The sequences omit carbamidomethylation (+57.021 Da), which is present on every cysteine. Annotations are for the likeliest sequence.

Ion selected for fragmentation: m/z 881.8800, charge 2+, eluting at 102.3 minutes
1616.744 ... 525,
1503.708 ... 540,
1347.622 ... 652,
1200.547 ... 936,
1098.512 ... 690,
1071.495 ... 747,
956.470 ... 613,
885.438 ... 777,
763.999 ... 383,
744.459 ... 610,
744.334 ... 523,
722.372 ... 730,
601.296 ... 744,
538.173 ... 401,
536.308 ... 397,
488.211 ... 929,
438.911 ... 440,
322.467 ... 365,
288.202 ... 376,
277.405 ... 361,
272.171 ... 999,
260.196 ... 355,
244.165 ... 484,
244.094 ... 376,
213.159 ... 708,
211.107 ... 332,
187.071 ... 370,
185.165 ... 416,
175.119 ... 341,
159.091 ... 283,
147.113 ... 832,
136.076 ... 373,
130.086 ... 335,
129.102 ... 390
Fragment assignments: 147.113 = y(1) +K; 536.308 = y(4) +LEF; 722.372 = y(6) +GE; 885.438 = y(7) +Y; 956.470 = y(8) +A; 1071.495 = y(9) +D; 1200.547 = y(10) +E; 1347.622 = y(11) +F; 129.102 = y(1)-H2O; 130.086 = y(1)-NH3; 244.094 = int. GGE; 136.076 = immonium Y
Candidates:
1) GGGEDFEDAYGELEFK - 0.99
Mods: none
Molecular formula: C78H107N17O30
Explained intensity: 39%
Backbone bonds with an ion: 8 of 15
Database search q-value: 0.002
Source protein: Sodium/calcium exchanger 3 (Slc8a3, S4R2P9)
Protein positions: 575-590
Species: Mus musculus
Residues the ladder does not order: G1-D5, G11-E12, L13-F15

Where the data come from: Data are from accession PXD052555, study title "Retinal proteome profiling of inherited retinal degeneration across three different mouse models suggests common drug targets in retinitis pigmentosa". The specimen is from Mus musculus. Sample conditions: material: retina; genotype: Pde6b rd10 homozygous; health: retinitis pigmentosa model; time: postnatal day 38; setting: dark rearing to postnatal day 28, then cyclic light rearing for 9 days; sex: male. Digest: trypsin. The spectra come from Q Exactive, and fragmentation was by HCD.